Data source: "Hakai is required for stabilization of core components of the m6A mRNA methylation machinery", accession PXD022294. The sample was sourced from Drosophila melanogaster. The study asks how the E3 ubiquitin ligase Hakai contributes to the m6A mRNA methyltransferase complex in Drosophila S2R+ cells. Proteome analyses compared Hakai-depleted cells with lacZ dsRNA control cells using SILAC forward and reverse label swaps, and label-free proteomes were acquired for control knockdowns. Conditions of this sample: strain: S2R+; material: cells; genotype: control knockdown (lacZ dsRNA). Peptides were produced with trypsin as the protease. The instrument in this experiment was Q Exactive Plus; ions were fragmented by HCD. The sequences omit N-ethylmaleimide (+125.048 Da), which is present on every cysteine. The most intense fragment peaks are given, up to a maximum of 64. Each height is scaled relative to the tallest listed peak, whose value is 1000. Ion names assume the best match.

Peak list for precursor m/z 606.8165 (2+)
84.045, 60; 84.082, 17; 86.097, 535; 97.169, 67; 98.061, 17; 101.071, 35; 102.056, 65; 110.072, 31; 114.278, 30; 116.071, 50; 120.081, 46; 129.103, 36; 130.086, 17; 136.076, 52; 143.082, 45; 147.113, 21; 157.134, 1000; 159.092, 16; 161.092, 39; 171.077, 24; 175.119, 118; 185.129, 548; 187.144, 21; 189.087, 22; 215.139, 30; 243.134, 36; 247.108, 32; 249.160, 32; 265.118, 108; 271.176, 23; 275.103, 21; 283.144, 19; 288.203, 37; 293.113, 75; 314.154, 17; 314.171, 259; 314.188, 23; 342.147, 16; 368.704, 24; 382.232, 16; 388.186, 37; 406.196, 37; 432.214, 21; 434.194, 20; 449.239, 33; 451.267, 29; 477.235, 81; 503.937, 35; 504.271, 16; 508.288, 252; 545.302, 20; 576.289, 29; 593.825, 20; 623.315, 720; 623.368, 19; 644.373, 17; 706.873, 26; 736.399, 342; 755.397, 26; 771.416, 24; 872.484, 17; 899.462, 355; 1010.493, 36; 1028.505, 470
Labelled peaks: 175.119 y1+; 288.203 y2+; 451.267 y3+; 508.288 y4+; 623.315 y5+; 736.399 y6+; 368.704 y6++; 899.462 y7+; 1028.505 y8+; 185.129 b2+; 314.171 b3+; 477.235 b4+; 271.176 y2-NH3+; 1010.493 y8-H2O+; 157.134 a2+; 449.239 a4+; 215.139 IE-CO internal; 243.134 IE internal; 265.118 EY-CO internal; 275.103 EY-H2O internal; 293.113 EY internal; 388.186 IEY-H2O internal; 406.196 IEY internal; 84.045 immonium E-H2O; 86.097 immonium L/I; 102.056 immonium E; 136.076 immonium Y
Peptide matches:
1. AIEYLN[Deamidated]GYLR: almost certain, 99%
Modified residues: deamidation on N6 | Molecular formula: C56H85N13O17 | Matched intensity: 85% | Bond coverage: 8 of 9 | From protein: E3 SUMO-protein ligase RanBP2 (Nup358, A0A0B4K7J2) | Protein positions: 45-54 | Stretches of unproven order: A1-I2